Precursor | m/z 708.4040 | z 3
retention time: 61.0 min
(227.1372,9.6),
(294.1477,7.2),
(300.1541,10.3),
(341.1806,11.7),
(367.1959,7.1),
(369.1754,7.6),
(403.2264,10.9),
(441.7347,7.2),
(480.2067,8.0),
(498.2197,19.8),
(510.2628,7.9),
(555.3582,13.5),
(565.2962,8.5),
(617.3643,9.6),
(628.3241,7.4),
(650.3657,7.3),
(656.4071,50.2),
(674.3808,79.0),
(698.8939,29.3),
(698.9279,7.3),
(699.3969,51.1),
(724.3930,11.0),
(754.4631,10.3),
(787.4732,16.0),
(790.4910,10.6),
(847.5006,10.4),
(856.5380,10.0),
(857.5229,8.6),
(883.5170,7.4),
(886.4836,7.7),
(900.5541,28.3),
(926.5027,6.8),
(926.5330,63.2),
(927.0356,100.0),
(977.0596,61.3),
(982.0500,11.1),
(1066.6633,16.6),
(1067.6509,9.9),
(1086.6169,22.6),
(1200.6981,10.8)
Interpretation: [+57.0215]-LTSADALRPSVVSITGPLIR
Assignment confidence: 35%
Observed mass: 2122.190 Da
Assignments: 555.36 y5, 656.41 y6, 754.46 y14 2+, 847.50 y16 2+, 926.53 y18 2+, 977.06 y19 2+, 341.18 b3-H2O, 300.15 DAL internal, 927.04 y18 2+ M+1

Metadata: The sample originates from Homo sapiens. The sample: strain: FreeStyle 293-F; material: cells; treatment: biotinylated GCGR agonist; dose: 1 µM; time: 10 min. The protease here was trypsin.